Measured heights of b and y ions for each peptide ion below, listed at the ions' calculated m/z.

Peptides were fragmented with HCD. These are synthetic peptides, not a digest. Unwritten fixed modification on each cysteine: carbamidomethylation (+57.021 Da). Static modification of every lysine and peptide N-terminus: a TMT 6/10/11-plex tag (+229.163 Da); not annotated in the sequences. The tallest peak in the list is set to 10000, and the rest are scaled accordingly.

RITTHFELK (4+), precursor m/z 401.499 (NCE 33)
193.639 / 200 <b1++>
245.184 / 100 <y2++>
280.175 / 700 <b5+++>
300.705 / 100 <b3++>
351.229 / 700 <b4++>
372.212 / 900 <b7+++>
376.276 / 5400 <y1>
386.271 / 200 <b1>
419.758 / 10000 <b5++>
489.360 / 4900 <y2>
493.293 / 1200 <b6++>
557.814 / 1500 <b7++>
600.403 / 1200 <b3>
618.402 / 1801 <y3>
701.451 / 500 <b4>
765.471 / 200 <y4>
838.510 / 200 <b5>

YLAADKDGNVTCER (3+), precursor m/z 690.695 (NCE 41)
175.119 / 5801 <y1>
304.162 / 800 <y2>
393.234 / 6602 <b1>
464.192 / 400 <y3>
506.318 / 3899 <b2>
560.842 / 800 <b6++>
565.240 / 1000 <y4>
577.355 / 3701 <b3>
618.355 / 3401 <b7++>
646.866 / 1300 <b8++>
648.392 / 1500 <b4>
654.332 / 4900 <y9++>
664.308 / 400 <y5>
703.888 / 6499 <b9++>
711.846 / 800 <y10++>
747.364 / 400 <y11++>
753.422 / 1200 <b10++>
763.419 / 4500 <b5>
782.883 / 1700 <y12++>
803.946 / 1000 <b11++>
835.373 / 10000 <y7>
839.425 / 2000 <y13++>
948.482 / 1600 <b13++>
950.400 / 1300 <y8>
1564.759 / 400 <y12>

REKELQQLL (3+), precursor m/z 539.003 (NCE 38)
132.102 / 3159 <y1>
193.639 / 263 <b1++>
245.186 / 2370 <y2>
258.161 / 263 <b2++>
436.790 / 527 <b3++>
501.303 / 10000 <y4>
557.853 / 1843 <b5++>
614.387 / 527 <y5>
621.882 / 6844 <b6++>
685.911 / 8425 <b7++>
742.453 / 790 <b8++>
743.430 / 263 <y6>